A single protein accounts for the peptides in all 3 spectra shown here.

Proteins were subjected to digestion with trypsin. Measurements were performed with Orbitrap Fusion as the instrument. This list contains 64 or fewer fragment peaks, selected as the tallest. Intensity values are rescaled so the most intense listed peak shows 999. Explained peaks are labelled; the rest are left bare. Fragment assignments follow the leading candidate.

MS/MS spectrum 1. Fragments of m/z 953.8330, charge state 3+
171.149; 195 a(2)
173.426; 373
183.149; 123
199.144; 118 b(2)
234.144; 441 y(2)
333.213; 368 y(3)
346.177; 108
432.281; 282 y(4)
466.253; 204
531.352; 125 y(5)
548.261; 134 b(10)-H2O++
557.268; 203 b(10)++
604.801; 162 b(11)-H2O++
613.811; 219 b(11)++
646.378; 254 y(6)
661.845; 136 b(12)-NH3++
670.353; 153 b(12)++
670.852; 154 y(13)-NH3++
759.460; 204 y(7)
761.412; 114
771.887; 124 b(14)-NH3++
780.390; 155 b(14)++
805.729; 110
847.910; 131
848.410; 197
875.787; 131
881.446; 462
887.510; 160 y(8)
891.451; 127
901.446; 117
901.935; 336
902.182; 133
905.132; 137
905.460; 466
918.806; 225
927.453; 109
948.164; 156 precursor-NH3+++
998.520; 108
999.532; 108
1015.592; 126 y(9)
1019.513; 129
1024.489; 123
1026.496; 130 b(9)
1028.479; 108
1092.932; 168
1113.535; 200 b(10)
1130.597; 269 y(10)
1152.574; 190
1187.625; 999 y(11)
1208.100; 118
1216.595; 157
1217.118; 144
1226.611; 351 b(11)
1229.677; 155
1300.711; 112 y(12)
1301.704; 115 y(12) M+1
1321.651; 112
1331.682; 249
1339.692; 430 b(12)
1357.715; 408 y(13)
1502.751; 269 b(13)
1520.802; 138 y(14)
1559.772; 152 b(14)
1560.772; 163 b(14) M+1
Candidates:
  VVNDAENRQSLLYGIGDQQLDVVVSK, probability 99%

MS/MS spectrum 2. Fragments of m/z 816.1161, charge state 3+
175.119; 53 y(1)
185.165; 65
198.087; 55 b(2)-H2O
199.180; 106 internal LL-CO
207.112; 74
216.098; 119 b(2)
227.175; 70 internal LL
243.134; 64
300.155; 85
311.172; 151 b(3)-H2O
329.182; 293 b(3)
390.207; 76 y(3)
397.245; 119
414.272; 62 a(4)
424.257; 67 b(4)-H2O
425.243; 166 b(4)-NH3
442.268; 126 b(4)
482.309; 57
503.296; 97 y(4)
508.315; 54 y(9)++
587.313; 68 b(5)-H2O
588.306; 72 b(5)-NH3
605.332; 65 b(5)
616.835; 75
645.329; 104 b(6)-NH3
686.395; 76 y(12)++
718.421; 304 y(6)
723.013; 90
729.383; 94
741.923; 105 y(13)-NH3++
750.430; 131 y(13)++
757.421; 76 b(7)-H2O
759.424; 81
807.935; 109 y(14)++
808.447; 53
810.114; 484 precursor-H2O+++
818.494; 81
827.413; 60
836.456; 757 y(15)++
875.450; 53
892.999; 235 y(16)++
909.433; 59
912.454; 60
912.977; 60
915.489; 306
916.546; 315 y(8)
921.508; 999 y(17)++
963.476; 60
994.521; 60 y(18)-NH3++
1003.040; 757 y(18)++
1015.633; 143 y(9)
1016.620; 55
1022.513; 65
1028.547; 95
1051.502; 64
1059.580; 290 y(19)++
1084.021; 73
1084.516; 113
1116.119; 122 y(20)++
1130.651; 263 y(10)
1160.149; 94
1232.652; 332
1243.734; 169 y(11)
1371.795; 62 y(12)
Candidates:
  QSLLYGIGDQQLDVVVSKLQSR, probability 99%

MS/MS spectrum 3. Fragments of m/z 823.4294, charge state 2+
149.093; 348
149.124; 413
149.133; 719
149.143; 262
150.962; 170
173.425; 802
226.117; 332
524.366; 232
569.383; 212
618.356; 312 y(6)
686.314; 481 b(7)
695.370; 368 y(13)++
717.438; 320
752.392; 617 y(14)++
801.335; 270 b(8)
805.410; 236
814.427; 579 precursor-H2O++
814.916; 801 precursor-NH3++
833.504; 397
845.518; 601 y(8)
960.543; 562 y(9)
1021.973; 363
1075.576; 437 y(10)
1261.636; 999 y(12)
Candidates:
  AANKGEDDKVSTALAR, probability 99%

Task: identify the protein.
Elongation factor G (ABID13_001107, A0A3E2VL23, Enterocloster citroniae).

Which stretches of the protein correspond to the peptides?
AANKGEDDKVSTALAR (413-428), VVNDAENRQSLLYGIGDQQLDVVVSK (438-463), QSLLYGIGDQQLDVVVSKLQSR (446-467).

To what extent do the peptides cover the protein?
Coverage 7% (46/698 residues).